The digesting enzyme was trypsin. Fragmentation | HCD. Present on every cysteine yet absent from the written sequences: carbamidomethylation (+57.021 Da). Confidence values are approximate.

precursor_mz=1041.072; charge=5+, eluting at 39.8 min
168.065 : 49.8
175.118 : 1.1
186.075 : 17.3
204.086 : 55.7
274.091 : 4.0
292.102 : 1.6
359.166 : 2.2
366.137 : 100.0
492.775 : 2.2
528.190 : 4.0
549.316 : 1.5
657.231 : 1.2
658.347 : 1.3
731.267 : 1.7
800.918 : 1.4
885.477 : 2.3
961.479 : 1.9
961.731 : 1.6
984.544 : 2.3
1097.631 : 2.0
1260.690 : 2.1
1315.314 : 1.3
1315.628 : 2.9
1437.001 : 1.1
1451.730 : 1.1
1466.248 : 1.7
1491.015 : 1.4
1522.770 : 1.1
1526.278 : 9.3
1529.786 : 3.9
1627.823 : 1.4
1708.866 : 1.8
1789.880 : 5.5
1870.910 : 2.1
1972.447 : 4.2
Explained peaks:
175.118,y1
359.166,b3
658.347,b6
885.477,b8
984.544,b9
492.775,b9^2
1097.631,b10
549.316,b10^2
1260.690,b11
1529.786,b14
800.918,b15^2
168.065,HexNAc-2H2O
186.075,HexNAc-H2O
204.086,HexNAc
366.137,HexHexNAc
528.190,Hex2HexNAc
1526.278,Y1^2
1627.823,Y2^2
1789.880,Y4^2
1870.910,Y5^2
Best candidate: RSDSVILNVLYGPDAPTISPLNTSYR with an N-glycan of about 2353 Da, composition not settled
Certainty: 0.90